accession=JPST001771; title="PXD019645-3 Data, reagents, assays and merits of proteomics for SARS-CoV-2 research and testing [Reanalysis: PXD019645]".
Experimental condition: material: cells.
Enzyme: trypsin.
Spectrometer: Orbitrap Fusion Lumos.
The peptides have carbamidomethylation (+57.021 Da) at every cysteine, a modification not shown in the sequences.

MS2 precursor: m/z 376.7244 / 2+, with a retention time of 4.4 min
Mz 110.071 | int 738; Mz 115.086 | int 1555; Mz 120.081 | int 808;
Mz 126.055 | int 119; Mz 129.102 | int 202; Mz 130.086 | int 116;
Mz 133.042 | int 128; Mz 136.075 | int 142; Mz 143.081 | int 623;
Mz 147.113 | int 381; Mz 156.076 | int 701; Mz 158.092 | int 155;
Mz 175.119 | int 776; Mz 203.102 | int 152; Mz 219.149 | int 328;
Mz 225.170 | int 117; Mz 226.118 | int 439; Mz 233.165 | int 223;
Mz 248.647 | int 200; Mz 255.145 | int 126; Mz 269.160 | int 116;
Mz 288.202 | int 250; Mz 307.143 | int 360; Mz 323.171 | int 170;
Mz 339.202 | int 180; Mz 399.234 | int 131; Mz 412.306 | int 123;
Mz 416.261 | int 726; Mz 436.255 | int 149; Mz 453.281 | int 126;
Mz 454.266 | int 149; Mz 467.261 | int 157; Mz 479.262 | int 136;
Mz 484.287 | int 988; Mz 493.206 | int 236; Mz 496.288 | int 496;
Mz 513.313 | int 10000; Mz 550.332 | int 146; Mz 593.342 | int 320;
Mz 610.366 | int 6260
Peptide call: AAPPQLR
Est. probability: 99%
Modifications: none
Formula: C33H57N11O9
Measured neutral mass: 751.434 Da
Annotation: 115.086 a2 | 143.081 b2 | 158.092 y1-NH3 | 175.119 y1 | 226.118 int(PQ) | 248.647 y4-NH3^2+ | 288.202 y2 | 323.171 int(PPQ) | 339.202 int(PQL) | 399.234 y3-NH3 | 416.261 y3 | 436.255 int(PPQL) | 496.288 y4-NH3 | 513.313 y4 | 593.342 y5-NH3 | 610.366 y5